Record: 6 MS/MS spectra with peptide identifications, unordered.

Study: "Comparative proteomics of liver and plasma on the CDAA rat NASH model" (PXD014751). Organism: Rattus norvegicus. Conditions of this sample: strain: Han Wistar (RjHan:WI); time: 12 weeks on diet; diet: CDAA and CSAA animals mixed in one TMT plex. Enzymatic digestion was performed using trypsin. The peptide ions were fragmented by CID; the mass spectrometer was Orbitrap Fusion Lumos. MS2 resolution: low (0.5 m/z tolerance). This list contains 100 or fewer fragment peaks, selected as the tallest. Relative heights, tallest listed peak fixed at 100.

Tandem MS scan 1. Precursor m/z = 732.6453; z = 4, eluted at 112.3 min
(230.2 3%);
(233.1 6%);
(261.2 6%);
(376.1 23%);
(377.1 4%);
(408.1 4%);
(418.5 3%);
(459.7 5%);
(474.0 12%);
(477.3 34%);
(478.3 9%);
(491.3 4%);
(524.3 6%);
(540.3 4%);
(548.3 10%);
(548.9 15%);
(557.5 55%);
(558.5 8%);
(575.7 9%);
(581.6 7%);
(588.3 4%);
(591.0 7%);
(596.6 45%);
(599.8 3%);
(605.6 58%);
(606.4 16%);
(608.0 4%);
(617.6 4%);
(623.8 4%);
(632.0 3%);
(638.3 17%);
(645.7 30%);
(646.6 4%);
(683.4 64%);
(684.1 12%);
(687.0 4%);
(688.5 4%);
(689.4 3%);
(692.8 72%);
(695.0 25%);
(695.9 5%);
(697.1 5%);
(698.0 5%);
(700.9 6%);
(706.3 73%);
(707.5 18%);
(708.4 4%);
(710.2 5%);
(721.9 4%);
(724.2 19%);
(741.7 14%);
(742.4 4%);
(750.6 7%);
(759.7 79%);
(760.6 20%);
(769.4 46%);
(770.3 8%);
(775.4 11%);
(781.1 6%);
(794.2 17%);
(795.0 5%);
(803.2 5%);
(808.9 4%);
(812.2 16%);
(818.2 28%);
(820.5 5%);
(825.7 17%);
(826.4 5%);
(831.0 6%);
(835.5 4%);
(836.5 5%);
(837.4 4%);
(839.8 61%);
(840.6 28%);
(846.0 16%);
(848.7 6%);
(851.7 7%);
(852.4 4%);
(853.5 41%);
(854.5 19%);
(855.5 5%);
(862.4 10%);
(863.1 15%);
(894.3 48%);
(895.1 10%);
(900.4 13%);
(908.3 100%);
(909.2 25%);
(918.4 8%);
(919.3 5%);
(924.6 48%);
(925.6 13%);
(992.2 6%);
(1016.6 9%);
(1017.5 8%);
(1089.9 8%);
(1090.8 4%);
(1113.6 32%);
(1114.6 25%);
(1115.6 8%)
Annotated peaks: 376.1 [y1 or b2^2], 474.0 [b4^2], 477.3 [y2], 478.3 [y2 13C], 557.5 [y7^2], 605.6 [y3 or b11^3], 638.3 [b12^3], 645.7 [b7^2], 692.8 [b13^3], 695.0 [b8^2], 706.3 [y4], 707.5 [y4 13C], 741.7 [b14^3], 759.7 [b9^2], 775.4 [b15^3], 835.5 [y5-18], 839.8 [b10^2], 853.5 [y5], 854.5 [y5 13C], 908.3 [b11^2], 1016.6 [y6], 1089.9 [y16^2], 1113.6 [y7], 1114.6 [y7 13C]
Putative peptide: (+229.16)-YK(+229.16)PVTNQVEC(+57.02)HPYFTQTK(+229.16)
Est. probability: 0.99
Protein's organism: Rattus norvegicus
Order taken from the database: Y1-K2, P3-V4, T5-Q7, T17-K18

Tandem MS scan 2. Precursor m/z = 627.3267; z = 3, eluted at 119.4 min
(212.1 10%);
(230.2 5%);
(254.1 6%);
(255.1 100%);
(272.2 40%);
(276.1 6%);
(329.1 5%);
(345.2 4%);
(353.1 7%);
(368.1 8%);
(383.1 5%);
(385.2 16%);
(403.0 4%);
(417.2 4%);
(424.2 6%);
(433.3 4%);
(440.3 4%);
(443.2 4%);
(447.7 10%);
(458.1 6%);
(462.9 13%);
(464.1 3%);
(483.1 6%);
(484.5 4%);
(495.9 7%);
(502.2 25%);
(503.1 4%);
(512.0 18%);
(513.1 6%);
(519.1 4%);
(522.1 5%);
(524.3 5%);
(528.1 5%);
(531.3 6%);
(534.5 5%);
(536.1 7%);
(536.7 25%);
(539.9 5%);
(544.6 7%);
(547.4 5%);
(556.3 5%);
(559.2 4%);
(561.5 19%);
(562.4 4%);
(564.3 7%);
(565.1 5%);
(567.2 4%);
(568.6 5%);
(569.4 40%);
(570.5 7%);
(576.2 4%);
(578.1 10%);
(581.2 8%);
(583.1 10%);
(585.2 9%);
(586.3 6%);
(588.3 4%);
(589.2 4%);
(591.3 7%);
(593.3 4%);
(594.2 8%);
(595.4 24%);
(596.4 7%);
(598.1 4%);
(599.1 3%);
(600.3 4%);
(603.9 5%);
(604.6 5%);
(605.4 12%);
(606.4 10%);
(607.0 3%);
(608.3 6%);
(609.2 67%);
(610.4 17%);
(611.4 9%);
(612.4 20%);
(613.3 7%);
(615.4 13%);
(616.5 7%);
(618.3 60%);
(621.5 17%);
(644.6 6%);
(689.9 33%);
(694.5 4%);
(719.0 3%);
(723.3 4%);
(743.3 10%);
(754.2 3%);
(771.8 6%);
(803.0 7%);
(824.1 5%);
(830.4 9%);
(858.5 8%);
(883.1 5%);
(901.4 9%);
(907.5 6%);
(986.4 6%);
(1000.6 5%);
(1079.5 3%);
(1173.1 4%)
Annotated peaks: 276.1 [y2], 345.2 [b1], 440.3 [b2-18], 447.7 [b6^2], 458.1 [b2], 502.2 [y4], 503.1 [y4 13C], 512.0 [b7^2], 569.4 [b8^2], 595.4 [b3], 596.4 [b3 13C], 612.4 [y5-18], 621.5 [parent-18^3], 689.9 [b10^2], 743.3 [y6], 858.5 [y7], 986.4 [y8]
Putative peptide: (+229.16)-DLHLGEQDLQPETR
Est. probability: 0.99
Order taken from the database: L4-E6, L9-Q10, P11-E12, T13-R14

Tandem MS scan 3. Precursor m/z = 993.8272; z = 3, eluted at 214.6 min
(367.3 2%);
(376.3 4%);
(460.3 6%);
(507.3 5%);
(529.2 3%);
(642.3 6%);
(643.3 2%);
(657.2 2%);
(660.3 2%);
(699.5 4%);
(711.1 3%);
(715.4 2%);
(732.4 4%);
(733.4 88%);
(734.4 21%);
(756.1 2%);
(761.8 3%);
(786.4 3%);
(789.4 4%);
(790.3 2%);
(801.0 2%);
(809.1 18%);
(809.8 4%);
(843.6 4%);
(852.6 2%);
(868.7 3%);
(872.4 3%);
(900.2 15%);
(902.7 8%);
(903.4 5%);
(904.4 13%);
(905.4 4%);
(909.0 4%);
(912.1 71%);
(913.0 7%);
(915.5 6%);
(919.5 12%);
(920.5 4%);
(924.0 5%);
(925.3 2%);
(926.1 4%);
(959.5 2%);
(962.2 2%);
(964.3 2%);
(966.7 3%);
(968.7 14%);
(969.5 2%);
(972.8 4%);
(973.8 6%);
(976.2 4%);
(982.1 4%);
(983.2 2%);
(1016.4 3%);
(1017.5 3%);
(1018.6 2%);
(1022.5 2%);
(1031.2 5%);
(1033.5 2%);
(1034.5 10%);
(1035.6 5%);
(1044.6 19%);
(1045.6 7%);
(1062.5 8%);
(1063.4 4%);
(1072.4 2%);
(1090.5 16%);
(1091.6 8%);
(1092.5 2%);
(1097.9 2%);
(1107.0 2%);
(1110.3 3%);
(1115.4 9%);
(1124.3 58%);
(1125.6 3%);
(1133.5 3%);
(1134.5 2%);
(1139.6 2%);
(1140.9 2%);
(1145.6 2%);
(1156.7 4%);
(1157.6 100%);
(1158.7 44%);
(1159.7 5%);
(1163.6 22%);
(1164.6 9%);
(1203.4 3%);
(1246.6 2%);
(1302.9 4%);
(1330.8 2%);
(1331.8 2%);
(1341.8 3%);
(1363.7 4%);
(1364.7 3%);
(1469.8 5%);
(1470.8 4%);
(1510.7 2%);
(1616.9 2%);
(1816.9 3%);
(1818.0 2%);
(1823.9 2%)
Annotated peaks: 376.3 [y1], 460.3 [y5^2], 507.3 [y2], 699.5 [b5], 715.4 [y4-18], 733.4 [y4], 734.4 [y4 13C], 786.4 [b6], 809.1 [b13^2], 852.6 [b14^2], 900.2 [b15-18^2], 909.0 [b15^2], 912.1 [y13^2], 915.5 [b7], 919.5 [y5], 920.5 [y5 13C], 968.7 [y14^2], 1017.5 [y6-17], 1018.6 [y6-17 13C], 1034.5 [y6], 1035.6 [y6 13C], 1044.6 [b8], 1045.6 [b8 13C], 1115.4 [b18-18^2 or b18-17^2], 1124.3 [b18^2], 1139.6 [b9-18], 1157.6 [b9], 1158.7 [b9 13C], 1163.6 [y7], 1164.6 [y7 13C], 1341.8 [b11], 1363.7 [y9], 1364.7 [y9 13C], 1469.8 [b12], 1470.8 [b12 13C], 1510.7 [y10], 1616.9 [b13], 1816.9 [b15], 1818.0 [b15 13C]
Putative peptide: (+229.16)-GLGLESEELPSQM(+15.99)SIEDWPEMK(+229.16)
Est. probability: 0.99
Protein's organism: Rattus norvegicus
Order taken from the database: G1-E5, P10-S11, P19-E20

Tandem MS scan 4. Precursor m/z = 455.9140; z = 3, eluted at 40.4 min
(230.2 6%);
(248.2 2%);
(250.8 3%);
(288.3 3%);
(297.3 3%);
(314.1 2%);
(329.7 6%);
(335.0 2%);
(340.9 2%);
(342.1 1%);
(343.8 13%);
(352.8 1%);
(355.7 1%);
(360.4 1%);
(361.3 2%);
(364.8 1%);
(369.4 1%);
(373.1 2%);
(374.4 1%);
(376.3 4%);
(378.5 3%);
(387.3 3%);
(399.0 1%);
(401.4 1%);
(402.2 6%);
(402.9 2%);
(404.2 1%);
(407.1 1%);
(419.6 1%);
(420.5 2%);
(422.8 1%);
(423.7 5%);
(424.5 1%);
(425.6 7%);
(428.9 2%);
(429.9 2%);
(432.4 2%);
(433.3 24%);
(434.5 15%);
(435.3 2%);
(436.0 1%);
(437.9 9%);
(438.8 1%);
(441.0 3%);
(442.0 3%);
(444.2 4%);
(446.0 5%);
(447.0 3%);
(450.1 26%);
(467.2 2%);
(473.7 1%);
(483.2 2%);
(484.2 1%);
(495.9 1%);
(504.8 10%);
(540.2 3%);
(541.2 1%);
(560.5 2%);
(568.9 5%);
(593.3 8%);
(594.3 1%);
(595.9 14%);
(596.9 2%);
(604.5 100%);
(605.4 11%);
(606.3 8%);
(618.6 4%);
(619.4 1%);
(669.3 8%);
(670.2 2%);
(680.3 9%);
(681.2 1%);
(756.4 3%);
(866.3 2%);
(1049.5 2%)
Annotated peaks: 250.8 [b2^2], 297.3 [y3^2], 343.8 [b4^2], 376.3 [y1], 387.3 [b5^2], 433.3 [y2], 450.1 [parent-18^3], 467.2 [b6^2], 540.2 [b3-17], 541.2 [b3-17 13C], 593.3 [y3], 594.3 [y3 13C], 680.3 [y4], 681.2 [y4 13C], 756.4 [b5-17]
Putative peptide: (+229.16)-NRGESC(+57.02)GK(+229.16)
Est. probability: 0.99
Protein's organism: Rattus norvegicus
Order taken from the database: N1-R2, G3-E4

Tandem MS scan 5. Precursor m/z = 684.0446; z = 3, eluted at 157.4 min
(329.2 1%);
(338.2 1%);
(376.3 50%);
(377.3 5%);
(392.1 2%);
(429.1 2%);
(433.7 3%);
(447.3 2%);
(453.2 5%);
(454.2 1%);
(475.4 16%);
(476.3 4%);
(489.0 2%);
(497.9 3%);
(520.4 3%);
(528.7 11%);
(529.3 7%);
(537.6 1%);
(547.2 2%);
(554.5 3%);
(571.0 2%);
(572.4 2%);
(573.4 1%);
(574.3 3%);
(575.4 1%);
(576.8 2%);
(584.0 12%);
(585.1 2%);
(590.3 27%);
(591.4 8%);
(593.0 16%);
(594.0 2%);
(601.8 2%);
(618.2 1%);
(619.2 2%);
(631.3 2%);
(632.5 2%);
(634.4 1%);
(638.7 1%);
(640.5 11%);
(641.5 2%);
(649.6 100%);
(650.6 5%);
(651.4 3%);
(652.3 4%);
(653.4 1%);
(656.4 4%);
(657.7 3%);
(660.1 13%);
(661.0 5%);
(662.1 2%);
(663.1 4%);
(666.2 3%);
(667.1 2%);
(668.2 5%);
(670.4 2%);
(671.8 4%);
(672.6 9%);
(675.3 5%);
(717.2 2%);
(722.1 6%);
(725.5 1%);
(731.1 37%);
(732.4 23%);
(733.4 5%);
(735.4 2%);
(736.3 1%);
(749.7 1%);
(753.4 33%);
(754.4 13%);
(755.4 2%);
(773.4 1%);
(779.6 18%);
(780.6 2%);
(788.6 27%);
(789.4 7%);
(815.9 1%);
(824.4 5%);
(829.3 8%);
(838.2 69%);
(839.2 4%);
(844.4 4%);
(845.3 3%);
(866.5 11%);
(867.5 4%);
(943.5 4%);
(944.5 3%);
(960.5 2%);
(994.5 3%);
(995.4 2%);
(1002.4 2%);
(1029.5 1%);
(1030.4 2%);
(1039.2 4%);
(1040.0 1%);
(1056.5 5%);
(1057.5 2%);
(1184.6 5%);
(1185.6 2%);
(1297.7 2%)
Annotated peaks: 376.3 [y1], 475.4 [y2], 476.3 [y2 13C], 528.7 [b9^2], 554.5 [y7^2], 574.3 [b4], 575.4 [b4 13C], 584.0 [b10-18^2], 590.3 [y3], 591.4 [y3 13C], 593.0 [b10^2], 640.5 [b11-18^2], 649.6 [b11^2], 660.1 [y9^2], 731.1 [b12^2], 753.4 [y4], 754.4 [y4 13C], 779.6 [b13-18^2], 788.6 [b13^2], 838.2 [b14^2], 866.5 [y5], 867.5 [y5 13C], 943.5 [b8], 944.5 [b8 13C], 994.5 [y6], 995.4 [y6 13C], 1056.5 [b9], 1057.5 [b9 13C], 1184.6 [b10], 1185.6 [b10 13C], 1297.7 [b11]
Putative peptide: (+229.16)-DGTAGTPNLQLYDVK(+229.16)
Est. probability: 0.99
Protein's organism: Rattus norvegicus
Order taken from the database: D1-A4, G5-T6, P7-N8

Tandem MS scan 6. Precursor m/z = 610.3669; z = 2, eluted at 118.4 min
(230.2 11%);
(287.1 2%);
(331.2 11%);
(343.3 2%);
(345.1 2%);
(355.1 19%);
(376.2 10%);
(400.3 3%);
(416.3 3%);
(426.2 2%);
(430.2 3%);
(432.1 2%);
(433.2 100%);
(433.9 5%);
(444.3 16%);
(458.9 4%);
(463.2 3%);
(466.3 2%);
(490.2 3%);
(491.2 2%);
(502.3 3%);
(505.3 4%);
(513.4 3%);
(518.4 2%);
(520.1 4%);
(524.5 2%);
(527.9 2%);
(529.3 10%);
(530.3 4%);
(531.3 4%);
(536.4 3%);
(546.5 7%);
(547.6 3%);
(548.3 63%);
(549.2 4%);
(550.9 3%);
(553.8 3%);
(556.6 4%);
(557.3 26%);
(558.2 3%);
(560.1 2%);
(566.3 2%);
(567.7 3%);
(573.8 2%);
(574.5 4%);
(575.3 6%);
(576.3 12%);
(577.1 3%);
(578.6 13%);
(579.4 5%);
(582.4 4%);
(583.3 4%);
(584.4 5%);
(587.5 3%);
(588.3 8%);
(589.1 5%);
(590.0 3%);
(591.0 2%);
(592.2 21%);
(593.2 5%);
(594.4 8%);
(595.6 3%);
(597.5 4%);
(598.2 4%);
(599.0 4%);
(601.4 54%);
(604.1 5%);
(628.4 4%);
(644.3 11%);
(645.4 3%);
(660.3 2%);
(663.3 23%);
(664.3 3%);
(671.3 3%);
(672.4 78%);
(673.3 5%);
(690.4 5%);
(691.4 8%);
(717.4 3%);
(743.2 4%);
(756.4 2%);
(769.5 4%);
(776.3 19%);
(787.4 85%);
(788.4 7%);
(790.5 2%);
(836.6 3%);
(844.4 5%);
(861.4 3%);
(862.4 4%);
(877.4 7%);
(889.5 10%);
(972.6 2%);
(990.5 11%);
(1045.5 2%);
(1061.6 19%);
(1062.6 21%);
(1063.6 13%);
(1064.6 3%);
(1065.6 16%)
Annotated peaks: 343.3 [b1], 376.2 [y1], 400.3 [b2], 463.2 [y2], 529.3 [b3], 530.3 [b3 13C], 576.3 [y3], 601.4 [parent-18^2], 644.3 [b4], 645.4 [b4 13C], 691.4 [y4], 844.4 [b6], 877.4 [y6]
Putative peptide: (+229.16)-LGEDLSK(+229.16)
Est. probability: 0.85
Order taken from the database: none